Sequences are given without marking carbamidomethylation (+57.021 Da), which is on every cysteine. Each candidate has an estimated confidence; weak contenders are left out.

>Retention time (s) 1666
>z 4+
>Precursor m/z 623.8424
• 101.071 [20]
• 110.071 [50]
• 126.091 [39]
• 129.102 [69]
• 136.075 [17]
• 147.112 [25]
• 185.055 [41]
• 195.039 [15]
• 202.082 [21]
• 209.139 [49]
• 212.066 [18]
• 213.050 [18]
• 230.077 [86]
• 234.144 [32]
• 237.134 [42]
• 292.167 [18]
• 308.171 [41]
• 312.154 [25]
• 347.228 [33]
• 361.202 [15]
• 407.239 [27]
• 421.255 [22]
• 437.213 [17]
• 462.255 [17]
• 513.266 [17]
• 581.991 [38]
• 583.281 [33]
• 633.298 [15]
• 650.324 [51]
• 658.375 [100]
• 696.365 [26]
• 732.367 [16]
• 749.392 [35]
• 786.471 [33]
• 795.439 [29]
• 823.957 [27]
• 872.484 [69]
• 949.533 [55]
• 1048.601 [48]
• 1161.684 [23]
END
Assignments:
ion	m/z
y1 +K	147.112
y2 +S	234.144
y3 +L	347.228
y4 +D	462.255
y6 +PV	658.375
y7 +K	786.471
y8 +Y	949.533
y9 +V	1048.601
y10 +I	1161.684
y15^2	795.439
y16^2 +G	823.957
y17^2 +P	872.484
y17^3	581.991
b2 +DN	230.077
b4 +IK(+42.01)	513.266
b5 +H	650.324
b6 +V	749.392
y1-18	129.102
b2-18	212.066
b2-17	213.050
b5-17	633.298
b6-17	732.367
a2	202.082
HV-28 internal	209.139
HV internal	237.134
YK internal	292.167
K(+42.01)H internal	308.171
PVD internal	312.154
K(+42.01)HV internal	407.239
IK(+42.01)H internal	421.255
immonium Q	101.071
immonium H	110.071
immonium K(ac)-17	126.091
immonium Y	136.075
Candidates, best first:
* DNIK(+42.01)HVPGGGSVQIVYKPVDLSK	fairly confident
Modifications: acetylation on K4; Elemental formula: C112H182N30O34; Theoretical neutral mass: 2491.3435 Da; Precursor error: -1.2 ppm; Cleavages seen: 15 of 22; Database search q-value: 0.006

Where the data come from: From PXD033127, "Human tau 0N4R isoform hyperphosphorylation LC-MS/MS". The sample analysed here came from Homo sapiens. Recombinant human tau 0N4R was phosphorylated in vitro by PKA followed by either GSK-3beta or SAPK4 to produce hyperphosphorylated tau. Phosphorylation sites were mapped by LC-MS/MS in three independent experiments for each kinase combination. Cleaved with trypsin. Spectra were acquired on Q Exactive.